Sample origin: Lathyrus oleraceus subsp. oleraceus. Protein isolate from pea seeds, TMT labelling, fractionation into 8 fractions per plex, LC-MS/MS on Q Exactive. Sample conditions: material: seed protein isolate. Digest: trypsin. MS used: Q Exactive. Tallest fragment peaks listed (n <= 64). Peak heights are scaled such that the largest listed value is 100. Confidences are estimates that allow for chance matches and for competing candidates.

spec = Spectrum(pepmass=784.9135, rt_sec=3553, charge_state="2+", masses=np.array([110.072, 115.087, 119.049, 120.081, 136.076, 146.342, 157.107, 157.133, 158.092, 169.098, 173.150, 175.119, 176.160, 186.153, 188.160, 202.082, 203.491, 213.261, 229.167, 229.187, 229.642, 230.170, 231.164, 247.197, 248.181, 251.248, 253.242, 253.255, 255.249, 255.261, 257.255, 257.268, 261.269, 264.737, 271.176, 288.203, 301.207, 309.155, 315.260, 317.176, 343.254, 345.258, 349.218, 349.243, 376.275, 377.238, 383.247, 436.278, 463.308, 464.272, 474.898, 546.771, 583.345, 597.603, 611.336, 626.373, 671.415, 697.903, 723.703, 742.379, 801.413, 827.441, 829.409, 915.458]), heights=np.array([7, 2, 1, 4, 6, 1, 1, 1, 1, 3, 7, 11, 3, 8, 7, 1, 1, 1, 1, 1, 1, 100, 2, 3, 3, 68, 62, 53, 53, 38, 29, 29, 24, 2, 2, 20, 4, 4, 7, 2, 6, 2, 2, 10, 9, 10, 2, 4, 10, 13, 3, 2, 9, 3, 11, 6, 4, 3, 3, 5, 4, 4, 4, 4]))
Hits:
1. [TMT6plex]-FSFMSNYSK[TMT6plex] - highly likely
Modified residues: a TMT 6/10/11-plex tag on the N-terminus and a TMT 6/10/11-plex tag on K9 | Molecular formula: C67[13C]8H111N13[15N]2O19S | Precursor error: +0.9 ppm | Explained intensity: 29% | Backbone bonds with an ion: 8 of 8 | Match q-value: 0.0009 | Protein match: Succinate dehydrogenase (KIW84_073334, A0A9D4VNJ4) | Location: 25-33 | Protein's organism: Pisum sativum | Order taken from the database: none
Identified fragments:
120.081  imm. F
136.076  imm. Y
230.170  cleaved tag
349.243  a1
376.275  y1
377.238  b1
436.278  a2
463.308  y2
464.272  b2
583.345  a3
611.336  b3
626.373  y3
742.379  b4
801.413  a5
827.441  y5
829.409  b5